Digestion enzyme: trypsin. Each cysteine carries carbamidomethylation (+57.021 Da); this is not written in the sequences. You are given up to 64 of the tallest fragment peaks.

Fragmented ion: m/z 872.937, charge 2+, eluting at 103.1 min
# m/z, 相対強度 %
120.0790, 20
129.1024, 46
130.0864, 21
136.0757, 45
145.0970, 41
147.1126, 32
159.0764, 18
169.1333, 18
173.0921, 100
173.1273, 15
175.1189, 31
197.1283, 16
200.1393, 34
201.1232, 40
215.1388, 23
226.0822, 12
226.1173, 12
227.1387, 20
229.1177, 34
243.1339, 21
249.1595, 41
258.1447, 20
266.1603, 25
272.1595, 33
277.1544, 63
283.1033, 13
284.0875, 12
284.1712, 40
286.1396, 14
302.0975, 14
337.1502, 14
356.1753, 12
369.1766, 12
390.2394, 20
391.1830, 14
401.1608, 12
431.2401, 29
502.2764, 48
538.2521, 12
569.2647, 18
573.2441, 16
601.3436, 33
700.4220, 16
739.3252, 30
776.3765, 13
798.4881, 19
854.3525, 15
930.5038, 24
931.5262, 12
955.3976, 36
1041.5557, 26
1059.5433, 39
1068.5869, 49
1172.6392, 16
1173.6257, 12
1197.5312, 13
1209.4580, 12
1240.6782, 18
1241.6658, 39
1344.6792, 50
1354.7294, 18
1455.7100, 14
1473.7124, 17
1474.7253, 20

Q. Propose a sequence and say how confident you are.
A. TAVEGDIETEVVAFHK [high]

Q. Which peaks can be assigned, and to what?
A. 173.0921 = b2; 1344.6792 = y12; 502.2764 = y4; 129.1024 = y1-H2O; 145.0970 = a2; 284.1712 = y2; 1059.5433 = y9; 601.3436 = y5; 272.1595 = b3; 147.1126 = y1; 431.2401 = y3; 266.1603 = y2-H2O; 930.5038 = y8; 130.0864 = y1-NH3; 120.0790 = immonium F; 1474.7253 = y13 iso1; 1473.7124 = y13; 573.2441 = b6; 1172.6392 = y10; 302.0975 = int. EGD; 286.1396 = int. VEG; 1455.7100 = y13-H2O; 284.0875 = int. EGD-H2O
Another precursor seems to contribute: TGSGSSDGSDKDDVIELTDSNFDEK (3+, m/z 873.38): 159.0764 = b2; 391.1830 = y3; 538.2521 = y4; 739.3252 = y6; 854.3525 = y7; 955.3976 = y8; 1197.5312 = y10